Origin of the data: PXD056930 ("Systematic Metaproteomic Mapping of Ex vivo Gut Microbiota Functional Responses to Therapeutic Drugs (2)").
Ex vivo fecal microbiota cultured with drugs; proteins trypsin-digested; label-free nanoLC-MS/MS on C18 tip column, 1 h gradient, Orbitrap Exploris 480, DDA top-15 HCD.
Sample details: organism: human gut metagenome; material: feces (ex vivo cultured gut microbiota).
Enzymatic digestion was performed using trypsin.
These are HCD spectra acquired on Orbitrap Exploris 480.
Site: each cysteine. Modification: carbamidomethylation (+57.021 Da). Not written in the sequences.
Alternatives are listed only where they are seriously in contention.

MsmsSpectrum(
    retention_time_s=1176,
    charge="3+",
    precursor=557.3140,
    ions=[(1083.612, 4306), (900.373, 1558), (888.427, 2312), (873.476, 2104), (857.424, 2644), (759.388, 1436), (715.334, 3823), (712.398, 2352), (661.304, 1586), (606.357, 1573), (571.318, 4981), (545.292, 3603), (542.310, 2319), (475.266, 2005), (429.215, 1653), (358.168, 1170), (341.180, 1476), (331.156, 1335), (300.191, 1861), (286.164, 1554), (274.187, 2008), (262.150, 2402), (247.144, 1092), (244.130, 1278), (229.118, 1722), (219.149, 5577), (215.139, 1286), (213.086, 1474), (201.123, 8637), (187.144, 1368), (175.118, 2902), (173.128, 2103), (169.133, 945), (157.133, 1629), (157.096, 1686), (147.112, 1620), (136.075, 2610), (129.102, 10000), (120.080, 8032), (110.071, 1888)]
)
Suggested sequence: VFPDKPISSKPAEVR
P(correct): 0.99
Lower-ranked matches: -
PTMs: none
Monoisotopic mass: 1668.9199 Da
Precursor mass error: +0.2 ppm
Share of listed intensity explained: 40%
Precursor neutral mass: 1668.920 Da
Order not fixed by the main ion series: V1-F2, P3-D4, P6-I7, S8-K10, P11-E13
Peak annotations:
ion	m/z
immonium F	120.080
y1	175.118
a2	219.149
b2	247.144
y2	274.187
y5^2+	286.164
internal PDK	341.180
y13^3+	475.266
y10^2+	542.310
y5	571.318
y11^2+	606.357
y13^2+	712.398
y8	873.476
y10	1083.612